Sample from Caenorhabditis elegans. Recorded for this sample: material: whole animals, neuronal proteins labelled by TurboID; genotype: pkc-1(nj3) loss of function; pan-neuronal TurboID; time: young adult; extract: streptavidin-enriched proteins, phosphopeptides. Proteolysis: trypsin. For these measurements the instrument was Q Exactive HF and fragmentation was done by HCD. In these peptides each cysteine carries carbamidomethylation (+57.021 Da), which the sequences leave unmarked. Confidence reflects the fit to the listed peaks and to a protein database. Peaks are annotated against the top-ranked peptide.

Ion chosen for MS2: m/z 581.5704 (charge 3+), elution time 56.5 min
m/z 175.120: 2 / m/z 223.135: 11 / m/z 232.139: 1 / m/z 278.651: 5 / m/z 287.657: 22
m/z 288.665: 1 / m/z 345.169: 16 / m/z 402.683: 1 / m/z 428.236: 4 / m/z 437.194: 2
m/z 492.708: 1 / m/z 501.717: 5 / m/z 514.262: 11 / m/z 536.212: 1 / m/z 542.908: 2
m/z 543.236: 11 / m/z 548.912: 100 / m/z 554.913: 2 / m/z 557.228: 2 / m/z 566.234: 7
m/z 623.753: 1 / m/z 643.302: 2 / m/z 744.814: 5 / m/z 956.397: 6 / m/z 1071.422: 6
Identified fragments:
175.120  y1
232.139  y2
223.135  y4(2+)
287.657  y5(2+)
345.169  y6(2+)
402.683  y7(2+)
514.262  b4
643.302  b5
428.236  y4-17
278.651  y5-18(2+)
437.194  y8-98(2+)
501.717  y9-98(2+)
566.234  y10-98(2+)
623.753  y11-98(2+)
744.814  y13-98(2+)
956.397  b8-98
1071.422  b9-98
536.212  b9-98(2+)
548.912  p-98(3+)
Ranking:
#1 RIEDEES[Phospho]DDEGRGR (0.99)
Modified residues: phosphorylation on S7
Calculated mass: 1741.6905 Da
Precursor error: -0.6 ppm
Matched intensity: 92%
Measured neutral mass: 1741.689 Da
Stretches of unproven order: R1-D4, E6-S7, G11-R12